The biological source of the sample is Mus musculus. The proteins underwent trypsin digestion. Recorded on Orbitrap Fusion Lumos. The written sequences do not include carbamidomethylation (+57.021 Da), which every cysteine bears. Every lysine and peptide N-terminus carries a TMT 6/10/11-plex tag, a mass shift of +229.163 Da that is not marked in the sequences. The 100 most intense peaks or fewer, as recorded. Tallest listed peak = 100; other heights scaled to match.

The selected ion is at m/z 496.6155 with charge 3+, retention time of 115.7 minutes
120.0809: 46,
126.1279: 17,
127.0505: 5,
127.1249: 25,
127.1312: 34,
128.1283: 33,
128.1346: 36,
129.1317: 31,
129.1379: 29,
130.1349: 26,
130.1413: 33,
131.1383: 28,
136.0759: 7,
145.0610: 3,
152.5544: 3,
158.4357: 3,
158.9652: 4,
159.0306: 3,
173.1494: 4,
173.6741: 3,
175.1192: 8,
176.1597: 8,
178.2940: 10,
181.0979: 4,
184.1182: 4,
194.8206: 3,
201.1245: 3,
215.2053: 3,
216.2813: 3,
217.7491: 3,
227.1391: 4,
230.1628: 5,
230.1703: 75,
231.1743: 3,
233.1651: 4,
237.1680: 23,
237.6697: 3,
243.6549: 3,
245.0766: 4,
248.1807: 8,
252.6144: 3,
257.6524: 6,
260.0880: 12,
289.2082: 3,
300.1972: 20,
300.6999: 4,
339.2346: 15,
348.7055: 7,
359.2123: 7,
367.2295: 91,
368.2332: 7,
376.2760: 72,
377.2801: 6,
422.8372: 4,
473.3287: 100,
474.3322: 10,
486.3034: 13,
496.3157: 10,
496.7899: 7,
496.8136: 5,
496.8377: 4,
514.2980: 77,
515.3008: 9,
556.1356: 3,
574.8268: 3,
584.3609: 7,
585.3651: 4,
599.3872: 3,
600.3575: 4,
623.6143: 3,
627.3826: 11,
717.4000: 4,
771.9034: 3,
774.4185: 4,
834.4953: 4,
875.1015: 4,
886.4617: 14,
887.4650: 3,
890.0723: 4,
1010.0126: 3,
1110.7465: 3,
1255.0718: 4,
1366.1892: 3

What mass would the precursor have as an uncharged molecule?
In daltons, 1486.825, from (m/z − 1.00728) × 3.

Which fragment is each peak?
[(120.08, "Imm-F"), (126.13, "tag reporter"), (127.05, "internal SG-H2O"), (127.12, "tag reporter"), (127.13, "tag reporter"), (128.13, "tag reporter"), (128.13, "tag reporter"), (129.13, "tag reporter"), (129.14, "tag reporter"), (130.13, "tag reporter"), (130.14, "tag reporter"), (131.14, "tag reporter"), (145.06, "internal SG"), (184.12, "b1++"), (201.12, "internal IS"), (230.17, "whole tag"), (231.17, "whole tag 13C"), (237.17, "y2++"), (237.67, "y2++ 13C"), (245.08, "internal DE"), (257.65, "b2++"), (260.09, "internal SGD"), (339.23, "a1"), (348.71, "b4-H2O++"), (367.23, "b1"), (368.23, "b1 13C"), (376.28, "y1"), (377.28, "y1 13C"), (473.33, "y2"), (474.33, "y2 13C"), (486.30, "a2"), (514.30, "b2"), (515.30, "b2 13C"), (584.36, "y3-H2O"), (585.37, "y3-H2O 13C"), (599.39, "a3"), (627.38, "b3"), (717.40, "y4"), (774.42, "y5"), (886.46, "b6"), (887.47, "b6 13C")]

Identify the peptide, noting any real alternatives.
HFISGDEPK
Match confidence: very strong, 99%

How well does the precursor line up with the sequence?
With a calculated m/z of 496.6135, the error comes to +4.1 ppm.

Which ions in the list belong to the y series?
y1, y2, y4 and y5.

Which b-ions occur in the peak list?
b1, b2, b3 and b6.

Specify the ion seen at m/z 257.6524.
m/z 257.6524 is identified as b2++, representing the first 2 residues (HF), charge 2+.